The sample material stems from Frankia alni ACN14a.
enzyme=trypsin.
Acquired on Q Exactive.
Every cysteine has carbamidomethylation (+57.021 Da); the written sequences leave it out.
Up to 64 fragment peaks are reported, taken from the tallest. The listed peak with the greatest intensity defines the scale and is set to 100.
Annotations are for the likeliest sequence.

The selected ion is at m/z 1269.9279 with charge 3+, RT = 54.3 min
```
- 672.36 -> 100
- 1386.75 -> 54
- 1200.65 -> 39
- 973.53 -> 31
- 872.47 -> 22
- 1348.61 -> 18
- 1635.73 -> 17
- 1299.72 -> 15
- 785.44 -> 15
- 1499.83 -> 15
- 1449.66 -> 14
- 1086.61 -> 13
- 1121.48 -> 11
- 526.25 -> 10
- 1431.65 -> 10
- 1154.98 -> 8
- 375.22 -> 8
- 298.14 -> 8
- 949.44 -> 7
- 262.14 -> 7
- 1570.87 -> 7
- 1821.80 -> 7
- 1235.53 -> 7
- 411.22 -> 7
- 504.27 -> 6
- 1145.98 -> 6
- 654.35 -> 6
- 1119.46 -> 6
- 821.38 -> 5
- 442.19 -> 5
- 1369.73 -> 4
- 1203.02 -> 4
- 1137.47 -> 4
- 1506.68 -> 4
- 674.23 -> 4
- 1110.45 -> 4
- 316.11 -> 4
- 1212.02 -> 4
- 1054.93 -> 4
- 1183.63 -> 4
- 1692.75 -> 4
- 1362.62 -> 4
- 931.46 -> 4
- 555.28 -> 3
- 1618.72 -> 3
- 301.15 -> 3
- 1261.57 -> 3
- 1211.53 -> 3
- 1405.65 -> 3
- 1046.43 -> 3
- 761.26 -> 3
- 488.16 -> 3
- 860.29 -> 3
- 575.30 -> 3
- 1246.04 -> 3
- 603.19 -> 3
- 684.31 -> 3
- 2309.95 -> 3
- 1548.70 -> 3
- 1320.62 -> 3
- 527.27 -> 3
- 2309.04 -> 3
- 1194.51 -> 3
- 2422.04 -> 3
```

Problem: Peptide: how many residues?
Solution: Residue count: 37.

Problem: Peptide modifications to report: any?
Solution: None.

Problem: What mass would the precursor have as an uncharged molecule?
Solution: 3806.762 Da, from (m/z − 1.00728) × 3.

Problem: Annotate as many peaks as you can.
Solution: 262.14: y2 +DK, 375.22: y3 +I, 504.27: y4 +E, 575.30: y5 +A, 672.36: y6 +P, 785.44: y7 +L, 872.47: y8 +S, 973.53: y9 +T, 1086.61: y10 +L, 1200.65: y11 +N, 1299.72: y12 +V, 1386.75: y13 +S, 1499.83: y14 +I, 1570.87: y15 +A, 442.19: b5, 555.28: b6 +I, 821.38: b8 +EH, 949.44: b9 +Q, 1121.48: b11 +GD, 1235.53: b12 +N, 1348.61: b13 +L, 1449.66: b14 +T, 1506.68: b15 +G, 1635.73: b16 +E, 1692.75: b17 +G, 1821.80: b18 +E, 1054.93: b21^2+ +GDD, 1119.46: b22^2+ +E, 1154.98: b23^2+ +A, 2422.04: b24 +I, 654.35: y6-H2O, 1183.63: y11-NH3, 1369.73: y13-NH3, 1431.65: b14-H2O, 1046.43: b21-NH3^2+, 1110.45: b22-H2O^2+, 1145.98: b23-H2O^2+, 1246.04: b25-H2O^2+, 1320.62: a13, 298.14: int. PAE, 301.15: int. SVN, 316.11: int. EGE, 411.22: int. LPAE, 526.25: int. PAEID

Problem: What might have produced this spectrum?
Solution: SPEGAIEHQGDNLTGEGEGDDEAISVNLTSLPAEIDK, probability 0.99

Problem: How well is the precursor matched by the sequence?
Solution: Referenced to the computed m/z of 1269.9275, the error is +0.3 ppm.

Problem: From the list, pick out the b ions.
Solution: b5, b6, b8, b9, b11, b12, b13, b14, b15, b16, b17, b18, b21, b22, b23 and b24.